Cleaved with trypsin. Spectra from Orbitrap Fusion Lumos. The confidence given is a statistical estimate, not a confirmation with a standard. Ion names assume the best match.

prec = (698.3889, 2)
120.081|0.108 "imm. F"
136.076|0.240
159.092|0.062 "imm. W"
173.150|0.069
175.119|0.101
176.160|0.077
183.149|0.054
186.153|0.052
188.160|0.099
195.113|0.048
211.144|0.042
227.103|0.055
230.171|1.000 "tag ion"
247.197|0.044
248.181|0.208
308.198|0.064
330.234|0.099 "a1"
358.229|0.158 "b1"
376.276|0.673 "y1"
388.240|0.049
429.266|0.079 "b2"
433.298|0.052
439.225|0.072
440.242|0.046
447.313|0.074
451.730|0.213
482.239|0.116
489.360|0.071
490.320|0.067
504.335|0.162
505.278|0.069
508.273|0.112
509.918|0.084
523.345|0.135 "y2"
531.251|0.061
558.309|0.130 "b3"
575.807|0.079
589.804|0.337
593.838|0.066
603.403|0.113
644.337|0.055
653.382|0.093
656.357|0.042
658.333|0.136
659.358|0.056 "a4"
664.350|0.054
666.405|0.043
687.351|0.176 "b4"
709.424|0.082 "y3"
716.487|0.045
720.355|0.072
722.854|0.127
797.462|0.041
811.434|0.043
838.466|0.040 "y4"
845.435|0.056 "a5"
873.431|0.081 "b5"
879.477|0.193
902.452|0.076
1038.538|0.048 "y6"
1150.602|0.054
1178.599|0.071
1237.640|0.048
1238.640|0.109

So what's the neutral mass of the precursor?
Applying (m/z − 1.00728) × 2 yields 1394.763 Da.

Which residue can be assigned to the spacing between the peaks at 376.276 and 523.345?
The interval measures 147.069 and matches phenylalanine (F), residue mass 147.068.

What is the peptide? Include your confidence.
#1 [+229.1629]-QAEEWFK[+229.1629]: 99%

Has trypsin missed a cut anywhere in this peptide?
Zero.

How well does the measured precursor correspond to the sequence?
The deviation from the calculated m/z of 698.3873 is +2.3 ppm.

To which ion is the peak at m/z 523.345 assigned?
Peak at m/z 523.345, assigned y2: the last 2 residues (FK), charge 1+.